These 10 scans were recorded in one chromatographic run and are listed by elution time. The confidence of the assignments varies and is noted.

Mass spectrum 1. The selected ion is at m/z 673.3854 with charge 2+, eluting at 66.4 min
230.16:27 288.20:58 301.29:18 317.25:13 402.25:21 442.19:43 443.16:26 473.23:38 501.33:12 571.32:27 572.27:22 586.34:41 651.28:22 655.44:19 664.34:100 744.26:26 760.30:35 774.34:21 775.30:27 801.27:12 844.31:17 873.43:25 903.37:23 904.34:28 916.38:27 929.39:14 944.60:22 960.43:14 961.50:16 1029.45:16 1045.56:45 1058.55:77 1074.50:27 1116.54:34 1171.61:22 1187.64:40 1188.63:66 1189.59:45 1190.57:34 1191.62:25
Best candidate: [+229.1629]-ATALSAGQQ[+0.9840]LR
Estimated confidence: fairly confident
Identified fragments: 288.20: y2+ | 301.29: b1+ | 402.25: b2+ | 473.23: b3+ | 586.34: b4+ | 655.44: b5-H2O+ | 664.34: precursor-H2O++ | 760.30: y7+ | 873.43: y8+ | 929.39: b8+ | 944.60: y9+ | 1045.56: y10+ | 1058.55: b9+ | 1171.61: b10+

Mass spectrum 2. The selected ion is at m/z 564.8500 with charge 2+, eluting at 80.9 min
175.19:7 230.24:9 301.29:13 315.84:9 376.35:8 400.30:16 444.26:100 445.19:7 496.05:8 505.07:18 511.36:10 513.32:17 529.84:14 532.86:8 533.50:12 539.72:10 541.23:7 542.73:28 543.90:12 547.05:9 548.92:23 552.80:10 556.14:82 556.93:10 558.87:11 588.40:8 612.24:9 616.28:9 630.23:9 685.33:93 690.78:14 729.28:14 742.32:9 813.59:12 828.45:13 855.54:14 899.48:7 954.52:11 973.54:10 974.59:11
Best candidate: [+229.1629]-AVIGN[+0.9840]GIVR
Estimated confidence: confident
Identified fragments: 175.19: y1+ | 301.29: b1+ | 400.30: b2+ | 444.26: y4+ | 445.19: y4+ 13C | 513.32: b3+ | 541.23: y5-H2O+ | 556.14: precursor-H2O++ | 616.28: y6+ | 685.33: b5+ | 729.28: y7+ | 742.32: b6+ | 828.45: y8+ | 855.54: b7+ | 954.52: b8+

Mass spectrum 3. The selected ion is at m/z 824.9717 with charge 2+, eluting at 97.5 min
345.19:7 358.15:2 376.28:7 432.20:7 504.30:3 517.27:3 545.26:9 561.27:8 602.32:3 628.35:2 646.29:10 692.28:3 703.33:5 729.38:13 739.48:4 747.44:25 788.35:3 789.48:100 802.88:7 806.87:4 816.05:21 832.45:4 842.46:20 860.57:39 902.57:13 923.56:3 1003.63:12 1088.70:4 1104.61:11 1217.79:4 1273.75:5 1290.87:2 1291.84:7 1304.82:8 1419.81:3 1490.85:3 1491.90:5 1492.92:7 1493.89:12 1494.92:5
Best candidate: [+229.1629]-N[+0.9840]SLTTLPMGGAK[+229.1629]
Estimated confidence: confident
Identified fragments: 345.19: b1+ | 376.28: y1+ | 432.20: b2+ | 504.30: y3+ | 517.27: a3+ | 545.26: b3+ | 561.27: y4+ | 628.35: b4-H2O+ | 646.29: b4+ | 692.28: y5+ | 729.38: b5-H2O+ | 747.44: b5+ | 789.48: y6+ | 816.05: precursor-H2O++ | 832.45: a6+ | 842.46: b6-H2O+ | 860.57: b6+ | 902.57: y7+ | 1003.63: y8+ | 1088.70: b8+ | 1104.61: y9+ | 1217.79: y10+ | 1273.75: b11+ | 1304.82: y11+

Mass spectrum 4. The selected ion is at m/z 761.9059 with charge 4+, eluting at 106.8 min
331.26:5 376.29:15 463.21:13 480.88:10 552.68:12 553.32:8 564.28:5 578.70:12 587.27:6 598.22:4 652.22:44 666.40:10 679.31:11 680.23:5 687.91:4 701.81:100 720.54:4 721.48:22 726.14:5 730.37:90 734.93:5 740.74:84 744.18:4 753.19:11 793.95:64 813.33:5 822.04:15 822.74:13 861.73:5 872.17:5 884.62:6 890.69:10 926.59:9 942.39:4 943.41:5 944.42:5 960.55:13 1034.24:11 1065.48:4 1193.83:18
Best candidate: [+229.1629]-SVAQ[+0.9840]QAETEEVIAPQATTPAIDTSK[+229.1629]
Estimated confidence: tentative
Lower-ranked matches: [+229.1629]-SVAQQ[+0.9840]AETEEVIAPQATTPAIDTSK[+229.1629] (tentative)
Identified fragments under the best match: 376.29: y1+ | 463.21: y2+ | 480.88: y7++ | 564.28: y3+ | 598.22: b4-H2O+ | 652.22: b10++ | 679.31: y4+ | 680.23: y4+ 13C | 701.81: b11++ | 730.37: y12++ | 744.18: b5+ | 793.95: b13++ | 822.04: y14++ | 926.59: b7-H2O+ | 943.41: y7-NH3+ | 944.42: b7+ | 960.55: y7+ | 1034.24: b18-H2O++

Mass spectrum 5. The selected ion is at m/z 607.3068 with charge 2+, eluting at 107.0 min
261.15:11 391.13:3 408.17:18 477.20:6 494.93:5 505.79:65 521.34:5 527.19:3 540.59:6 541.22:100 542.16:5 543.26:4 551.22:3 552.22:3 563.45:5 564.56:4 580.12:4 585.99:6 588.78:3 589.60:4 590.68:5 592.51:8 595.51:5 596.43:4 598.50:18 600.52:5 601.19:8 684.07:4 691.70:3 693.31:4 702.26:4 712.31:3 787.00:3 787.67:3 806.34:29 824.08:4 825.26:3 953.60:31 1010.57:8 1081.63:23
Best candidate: [+229.1629]-GQDYLFGAN
Estimated confidence: confident
Identified fragments: 261.15: y3+ | 391.13: y4-NH3+ | 408.17: y4+ | 521.34: y5+ | 598.50: precursor-H2O++ | 693.31: b4+ | 806.34: b5+ | 953.60: b6+ | 1010.57: b7+ | 1081.63: b8+

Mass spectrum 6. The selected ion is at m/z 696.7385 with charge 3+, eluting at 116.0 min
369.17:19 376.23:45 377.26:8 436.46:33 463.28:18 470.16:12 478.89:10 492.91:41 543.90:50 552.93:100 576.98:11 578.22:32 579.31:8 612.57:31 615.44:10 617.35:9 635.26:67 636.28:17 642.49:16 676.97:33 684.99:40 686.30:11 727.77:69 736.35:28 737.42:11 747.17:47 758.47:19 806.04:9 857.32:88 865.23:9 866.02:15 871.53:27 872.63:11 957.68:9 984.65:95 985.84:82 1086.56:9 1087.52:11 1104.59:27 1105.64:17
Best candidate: [+229.1629]-VLTTNLLPAAQ[+0.9840]TGDSK[+229.1629]
Estimated confidence: fairly confident
Identified fragments: 376.23: y1+ | 377.26: y1+ 13C | 463.28: y2+ | 552.93: y9++ | 576.98: b9++ | 578.22: y3+ | 579.31: y3+ 13C | 612.57: b10++ | 617.35: y4-H2O+ | 635.26: y4+ | 636.28: y4+ 13C | 676.97: b11++ | 727.77: b12++ | 736.35: y5+ | 737.42: y5+ 13C | 747.17: b13-H2O++ | 758.47: b5+ | 857.32: b15++ | 871.53: b6+ | 872.63: b6+ 13C | 984.65: b7+ | 1086.56: y9-H2O+ | 1087.52: y9-NH3+ | 1104.59: y9+ | 1105.64: y9+ 13C

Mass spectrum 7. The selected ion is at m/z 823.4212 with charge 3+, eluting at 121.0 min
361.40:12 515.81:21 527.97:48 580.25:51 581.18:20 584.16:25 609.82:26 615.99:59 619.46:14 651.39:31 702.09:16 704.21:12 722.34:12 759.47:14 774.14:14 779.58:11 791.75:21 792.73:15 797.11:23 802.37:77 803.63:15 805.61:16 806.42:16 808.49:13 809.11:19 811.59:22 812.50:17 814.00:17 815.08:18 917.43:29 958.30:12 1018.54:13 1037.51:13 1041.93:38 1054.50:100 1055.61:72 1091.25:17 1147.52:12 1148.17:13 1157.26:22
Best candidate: [+229.1629]-QLLM[+15.9949]ADIEAALPGSHADEWR
Estimated confidence: fairly confident
Identified fragments: 527.97: y9++ | 580.25: y16+++ or b8++ | 584.16: y10++ or b3+ | 615.99: b9++ | 651.39: b10++ | 802.37: b5+ | 917.43: b6+ | 1054.50: y9+ or b18++ | 1147.52: b19++

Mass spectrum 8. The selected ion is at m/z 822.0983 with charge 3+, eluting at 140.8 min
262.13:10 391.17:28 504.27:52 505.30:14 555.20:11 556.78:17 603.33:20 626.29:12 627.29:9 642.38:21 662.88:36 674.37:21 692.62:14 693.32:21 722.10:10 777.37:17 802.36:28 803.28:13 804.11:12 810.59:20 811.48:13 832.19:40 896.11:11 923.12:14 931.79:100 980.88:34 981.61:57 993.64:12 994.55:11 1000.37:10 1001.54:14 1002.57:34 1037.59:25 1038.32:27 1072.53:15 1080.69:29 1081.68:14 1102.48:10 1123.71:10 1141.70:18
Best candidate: [+229.1629]-ALSYLTDSPEENIQAVIESR
Estimated confidence: fairly confident
Identified fragments: 262.13: y2+ | 391.17: y3+ | 504.27: y4+ | 505.30: y4+ 13C | 603.33: y5+ | 674.37: y6+ | 693.32: y12++ | 777.37: b5+ | 802.36: y7+ | 803.28: y7+ 13C | 832.19: b13++ | 896.11: b14++ | 931.79: b15++ | 980.88: b16++ | 993.64: b7+ | 1037.59: b17++ | 1080.69: b8+ | 1081.68: b8+ 13C

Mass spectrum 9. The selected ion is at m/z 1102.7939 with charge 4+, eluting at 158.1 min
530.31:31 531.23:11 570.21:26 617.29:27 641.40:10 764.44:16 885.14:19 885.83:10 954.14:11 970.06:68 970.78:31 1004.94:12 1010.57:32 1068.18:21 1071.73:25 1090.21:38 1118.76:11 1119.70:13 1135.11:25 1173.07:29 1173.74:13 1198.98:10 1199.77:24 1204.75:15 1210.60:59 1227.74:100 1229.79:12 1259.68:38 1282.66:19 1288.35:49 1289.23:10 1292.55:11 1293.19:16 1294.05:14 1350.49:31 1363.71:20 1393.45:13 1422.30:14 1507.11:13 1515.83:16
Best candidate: [+229.1629]-QLVANGC[+57.0215]M[+15.9949]C[+57.0215]VGEGSNMGC[+57.0215]TPEAIEVLQHAGLLFSPGK[+229.1629] picked at isotope +2
Estimated confidence: tentative
Lower-ranked matches: [+229.1629]-QLVANGC[+57.0215]MC[+57.0215]VGEGSNM[+15.9949]GC[+57.0215]TPEAIEVLQHAGLLFSPGK[+229.1629] picked at isotope +2 (doubtful); [+229.1629]-QLVAN[+0.9840]GC[+57.0215]M[+15.9949]C[+57.0215]VGEGSNMGC[+57.0215]TPEAIEVLQHAGLLFSPGK[+229.1629] picked at isotope +1 (doubtful)
Identified fragments under the best match: 530.31: y3+ | 531.23: y3+ 13C | 570.21: b3+ | 617.29: y4+ | 641.40: b4+ | 764.44: y5+ | 1010.57: y27+++ | 1068.18: y18++ | 1118.76: y9+ or y19++ | 1119.70: b8+ | 1198.98: y20++ or y31+++ | 1292.55: y22++ | 1350.49: y36+++ | 1393.45: y24++

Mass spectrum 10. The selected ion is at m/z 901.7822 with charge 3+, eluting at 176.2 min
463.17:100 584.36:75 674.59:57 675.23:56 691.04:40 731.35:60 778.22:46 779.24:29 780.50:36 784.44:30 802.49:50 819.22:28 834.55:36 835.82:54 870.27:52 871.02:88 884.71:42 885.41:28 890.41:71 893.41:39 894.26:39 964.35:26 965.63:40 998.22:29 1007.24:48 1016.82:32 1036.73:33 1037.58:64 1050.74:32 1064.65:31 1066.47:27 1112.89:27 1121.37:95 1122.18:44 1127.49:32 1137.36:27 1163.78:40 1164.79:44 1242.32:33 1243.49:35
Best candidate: [+229.1629]-LAAVW[+3.9949]EFIQGIDYADSDIC[+57.0215]QR
Estimated confidence: fairly confident
Identified fragments: 463.17: y3+ | 584.36: b4+ | 675.23: b10++ | 691.04: y5+ | 731.35: b11++ | 778.22: y6+ | 779.24: y6+ 13C | 870.27: b13++ | 885.41: b6-H2O+ | 893.41: y7+ | 964.35: y8+ | 965.63: y16++ | 998.22: b16-H2O++ | 1007.24: b16++ | 1050.74: b7+ | 1064.65: b17++ | 1121.37: b18++ | 1127.49: y9+ | 1163.78: b8+ | 1242.32: y10+

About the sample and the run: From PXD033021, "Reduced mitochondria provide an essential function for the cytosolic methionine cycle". Taxon: Paratrimastix pyriformis. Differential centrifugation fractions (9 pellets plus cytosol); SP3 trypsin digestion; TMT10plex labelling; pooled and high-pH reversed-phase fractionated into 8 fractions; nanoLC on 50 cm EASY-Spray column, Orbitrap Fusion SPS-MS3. Experimental condition: material: cells; tmt channels: differential centrifugation subcellular fractions (LOPIT). Cleaved with trypsin. The fragmentation method was CID, and the measurements were made on Orbitrap Fusion. MS2 resolution: low (0.5 m/z tolerance).